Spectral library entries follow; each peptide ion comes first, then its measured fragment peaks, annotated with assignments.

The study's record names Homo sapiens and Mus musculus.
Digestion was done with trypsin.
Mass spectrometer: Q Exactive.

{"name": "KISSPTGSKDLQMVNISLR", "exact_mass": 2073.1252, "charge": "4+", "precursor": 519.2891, "productMz": [149.045, 167.055, 175.119, 200.139, 201.123, 226.117, 239.095, 281.051, 288.202, 299.061, 344.976, 359.027, 375.234, 400.192, 408.734, 415.035, 416.248, 488.318, 497.245, 501.266, 557.266, 557.809, 566.321, 582.336, 585.335, 602.361, 610.330, 613.328, 614.339, 621.836, 632.375, 649.358, 687.356, 701.429, 713.378, 719.405, 741.371, 816.460, 832.467, 1112.559], "abundance": [13, 19, 13, 7, 8, 5, 8, 9, 6, 100, 14, 13, 32, 7, 12, 26, 11, 23, 9, 6, 5, 8, 15, 13, 10, 99, 53, 18, 7, 18, 21, 11, 10, 15, 9, 8, 21, 35, 7, 8], "label": ["", "", "y1", "", "int(IS)", "", "", "", "y2", "", "", "", "y3", "", "", "", "b4", "y4", "", "b10++", "", "b11++", "", "", "y5-NH3", "y5", "", "b12-NH3++", "", "b12++", "", "", "b13++", "y6", "", "", "b8-NH3", "", "y7", ""]}
Estimated probability: 99%

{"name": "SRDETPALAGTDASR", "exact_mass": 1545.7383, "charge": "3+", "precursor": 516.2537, "productMz": [110.071, 120.081, 129.066, 129.102, 141.102, 147.076, 157.133, 169.097, 175.119, 178.053, 210.025, 294.640, 321.644, 329.661, 330.158, 333.187, 334.652, 338.934, 343.658, 379.176, 427.176, 435.718, 448.213, 488.209, 498.084, 509.202, 549.260, 571.244, 588.271, 589.257, 606.283, 608.270, 659.310, 677.319, 709.316, 729.350, 757.346, 790.403, 842.436, 870.431], "abundance": [7, 19, 7, 12, 6, 6, 5, 10, 15, 16, 9, 13, 7, 5, 15, 25, 9, 6, 19, 19, 7, 13, 16, 6, 10, 5, 15, 10, 13, 33, 88, 7, 19, 68, 10, 18, 100, 13, 11, 28], "label": ["", "", "int(AG)", "", "int(PA-CO)", "", "", "int(PA)", "y1", "", "", "y6-H2O++", "", "", "y7-H2O++", "y3", "b6-H2O++", "", "b6++", "b7++", "", "b8++", "y4", "b4", "", "", "y5", "b5-H2O", "y6-H2O", "b5", "y6", "", "y7-H2O", "y7", "", "a7", "b7", "y8", "a8", "b8"]}
Estimated probability: 99%

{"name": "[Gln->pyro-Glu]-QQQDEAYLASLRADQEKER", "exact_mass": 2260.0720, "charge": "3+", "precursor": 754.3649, "productMz": [175.119, 195.077, 210.025, 212.103, 222.086, 227.066, 236.041, 240.097, 244.092, 316.112, 351.129, 356.109, 368.155, 373.135, 427.147, 466.158, 483.182, 519.225, 573.304, 595.200, 612.227, 616.323, 651.841, 668.664, 683.264, 689.357, 708.383, 724.318, 789.914, 809.387, 825.433, 880.950, 889.952, 938.465, 939.465, 947.468, 1002.985, 1010.487, 1011.495, 1111.536], "abundance": [15, 5, 20, 11, 7, 6, 6, 40, 17, 6, 6, 6, 34, 7, 6, 12, 30, 7, 5, 8, 15, 26, 52, 16, 8, 18, 72, 5, 92, 6, 100, 13, 48, 6, 7, 70, 13, 5, 14, 6], "label": ["y1", "", "", "a2", "b2-H2O", "", "", "b2", "int(QD)", "int(DEA)", "b3-NH3", "", "b3", "int(QDE)", "", "b4-NH3", "b4", "", "", "b5-NH3", "b5", "y10++", "y11++", "", "b6", "y5", "y12++", "", "y13++", "", "y14++", "y15-H2O++", "y15++", "y16-H2O++", "", "y16++", "y17-NH3++", "", "y17++", ""]}
Estimated probability: 99%

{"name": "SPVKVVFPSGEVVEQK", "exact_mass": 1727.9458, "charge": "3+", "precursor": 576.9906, "productMz": [120.081, 129.102, 130.086, 147.112, 157.097, 175.119, 178.053, 185.091, 210.025, 212.041, 220.925, 226.155, 239.095, 258.144, 264.962, 275.170, 298.940, 355.069, 365.235, 365.932, 371.154, 386.202, 402.943, 404.214, 474.307, 486.753, 493.313, 503.281, 511.326, 602.354, 610.394, 646.389, 658.391, 731.387, 757.459, 788.411, 875.449, 885.430, 954.490, 972.496], "abundance": [59, 100, 11, 13, 20, 14, 29, 28, 15, 18, 19, 10, 16, 24, 17, 22, 16, 45, 15, 10, 12, 20, 17, 19, 10, 43, 13, 38, 25, 23, 37, 13, 14, 12, 55, 42, 45, 18, 16, 32], "label": ["immonium F", "y1-H2O", "y1-NH3", "y1", "a2", "", "", "b2", "", "", "", "", "", "y2-NH3", "", "y2", "", "", "", "", "int(PSGE)", "y3-H2O", "", "y3", "int(KVVF)", "y9++", "b5-H2O", "y4", "b5", "y5", "b6", "", "", "y6", "b7", "y7", "y8", "", "y9-H2O", "y9"]}
Estimated probability: 99%